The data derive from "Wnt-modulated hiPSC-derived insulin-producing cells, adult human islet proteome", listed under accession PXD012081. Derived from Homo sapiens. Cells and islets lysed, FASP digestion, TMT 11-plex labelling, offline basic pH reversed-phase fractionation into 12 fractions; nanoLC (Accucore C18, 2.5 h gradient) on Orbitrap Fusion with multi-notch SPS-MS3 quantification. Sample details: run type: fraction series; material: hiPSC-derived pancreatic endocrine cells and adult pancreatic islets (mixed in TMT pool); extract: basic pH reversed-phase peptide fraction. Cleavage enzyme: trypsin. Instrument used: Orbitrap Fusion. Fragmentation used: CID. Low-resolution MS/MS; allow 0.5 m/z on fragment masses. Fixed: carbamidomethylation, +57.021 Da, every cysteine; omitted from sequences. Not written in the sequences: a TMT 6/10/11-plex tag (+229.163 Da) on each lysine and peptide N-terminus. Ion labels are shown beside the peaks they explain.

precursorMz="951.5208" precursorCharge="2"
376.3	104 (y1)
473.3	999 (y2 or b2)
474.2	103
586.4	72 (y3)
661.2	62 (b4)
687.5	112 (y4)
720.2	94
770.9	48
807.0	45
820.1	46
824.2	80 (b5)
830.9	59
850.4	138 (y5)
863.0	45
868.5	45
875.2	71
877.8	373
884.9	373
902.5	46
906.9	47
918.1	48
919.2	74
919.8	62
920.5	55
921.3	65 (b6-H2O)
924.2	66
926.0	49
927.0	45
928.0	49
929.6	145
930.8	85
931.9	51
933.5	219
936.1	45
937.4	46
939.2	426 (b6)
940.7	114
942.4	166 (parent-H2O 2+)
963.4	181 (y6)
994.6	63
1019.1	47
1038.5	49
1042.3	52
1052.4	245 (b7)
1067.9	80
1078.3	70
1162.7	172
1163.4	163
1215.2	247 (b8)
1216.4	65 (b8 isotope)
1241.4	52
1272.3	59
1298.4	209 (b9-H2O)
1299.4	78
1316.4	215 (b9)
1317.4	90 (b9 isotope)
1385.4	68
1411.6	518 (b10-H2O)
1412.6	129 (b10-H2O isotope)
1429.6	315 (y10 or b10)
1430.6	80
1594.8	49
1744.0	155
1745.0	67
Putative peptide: ENSTYDLYTIPK - near certain, 99%
Modified residues: only the fixed ones
Formula: C81[13C]8H138N16[15N]2O27
Error: +4.3 ppm
Bond coverage: 7 of 11
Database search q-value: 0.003
Protein's organism: Homo sapiens
Measured neutral mass: 1901.027 Da
Termini: one end was not made by the enzyme
Residues the ladder does not order: E1-T4, I10-P11